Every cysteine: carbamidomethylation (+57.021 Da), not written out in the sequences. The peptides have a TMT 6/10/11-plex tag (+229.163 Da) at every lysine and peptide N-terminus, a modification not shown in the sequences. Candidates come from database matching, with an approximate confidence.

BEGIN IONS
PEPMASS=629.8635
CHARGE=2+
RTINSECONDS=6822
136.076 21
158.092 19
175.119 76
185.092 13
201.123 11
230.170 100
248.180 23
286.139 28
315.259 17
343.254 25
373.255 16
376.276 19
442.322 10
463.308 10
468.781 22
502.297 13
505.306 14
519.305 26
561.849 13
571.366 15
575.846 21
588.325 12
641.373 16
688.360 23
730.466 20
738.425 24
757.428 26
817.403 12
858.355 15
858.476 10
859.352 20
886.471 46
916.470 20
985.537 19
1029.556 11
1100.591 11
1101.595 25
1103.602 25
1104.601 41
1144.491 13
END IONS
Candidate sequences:
#1 LVEGEEVVR	99%
Modifications: only the fixed ones | Formula: C52[13C]4H96N13[15N]O18 | Precursor error: -0.6 ppm | Share of listed intensity explained: 53% | Bond coverage: 7 of 8 | Precursor neutral mass: 1257.712 Da | Residues the ladder does not order: G4-E5
Peak labels:
- y1, 175.119
- y3, 373.255
- y4, 502.297
- y6, 688.360
- y7, 817.403
- y8, 916.470
- b1, 343.254
- b2, 442.322
- b3, 571.366
- b5, 757.428
- b6, 886.471
- b7, 985.537
- y1-NH3, 158.092
- a1, 315.259
- a6, 858.476
- internal VEG, 286.139
- intact tag, 230.170

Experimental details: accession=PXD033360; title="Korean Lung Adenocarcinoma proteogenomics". Origin (species): Homo sapiens. Sample conditions: material: lung tissue; clinical group: never-smoker lung adenocarcinoma without EGFR or ALK alteration; extract: tryptic peptides, high-pH reversed-phase fraction, global proteome; fraction: 10. The enzyme used for digestion was trypsin. These are HCD spectra acquired on Q Exactive.